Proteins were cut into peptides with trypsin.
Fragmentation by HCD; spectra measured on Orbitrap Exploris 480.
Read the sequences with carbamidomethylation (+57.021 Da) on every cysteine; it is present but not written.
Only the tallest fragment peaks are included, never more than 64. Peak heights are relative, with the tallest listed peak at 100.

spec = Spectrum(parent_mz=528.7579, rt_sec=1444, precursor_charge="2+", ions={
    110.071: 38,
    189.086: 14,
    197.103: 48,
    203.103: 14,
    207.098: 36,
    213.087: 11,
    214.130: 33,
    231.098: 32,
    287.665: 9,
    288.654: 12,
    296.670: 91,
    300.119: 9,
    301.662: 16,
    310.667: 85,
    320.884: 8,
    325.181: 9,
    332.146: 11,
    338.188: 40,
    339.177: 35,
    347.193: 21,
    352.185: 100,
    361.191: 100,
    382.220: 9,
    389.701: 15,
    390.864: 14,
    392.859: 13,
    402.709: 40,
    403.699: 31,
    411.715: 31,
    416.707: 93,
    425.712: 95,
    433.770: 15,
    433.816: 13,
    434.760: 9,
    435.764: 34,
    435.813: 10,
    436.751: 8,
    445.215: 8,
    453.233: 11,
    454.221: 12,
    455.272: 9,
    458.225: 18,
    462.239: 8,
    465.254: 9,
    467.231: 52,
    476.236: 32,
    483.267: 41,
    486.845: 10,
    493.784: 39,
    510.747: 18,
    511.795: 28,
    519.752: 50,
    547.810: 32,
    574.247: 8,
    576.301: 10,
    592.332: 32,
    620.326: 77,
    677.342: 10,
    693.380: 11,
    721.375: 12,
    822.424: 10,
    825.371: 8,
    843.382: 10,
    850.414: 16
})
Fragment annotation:
y2+ +TS 207.098
y5+ +HTE 574.247
y8+ +PAT 843.382
b2+ +GR 214.130
b4+ +PA 382.220
b5+ +T 483.267
b6+ +H 620.326
b6++ 310.667
b7+ +T 721.375
b7++ 361.191
b8+ +E 850.414
b8++ 425.712
b9++ +T 476.236
y2-H2O+ 189.086
y8-H2O+ 825.371
b2-NH3+ 197.103
b5-H2O+ 465.254
b6-H2O++ 301.662
b7-H2O++ 352.185
b8-H2O++ 416.707
b9-H2O++ 467.231
a5+ 455.272
a6+ 592.332
a7+ 693.380
a8+ 822.424
prec-H2O++ 519.752
int TE-CO 203.103
int TE-H2O 213.087
int TE 231.098
int TET 332.146
imm. H 110.071
Leading candidate: GRPATHTETS
Certainty: 99%
Other candidates: none in contention
Elemental formula: C42H69N15O17
Calculated monoisotopic mass: 1055.4996 Da
Matched intensity: 62%
Backbone bonds with an ion: 7 of 9
Stretches of unproven order: G1-R2, P3-A4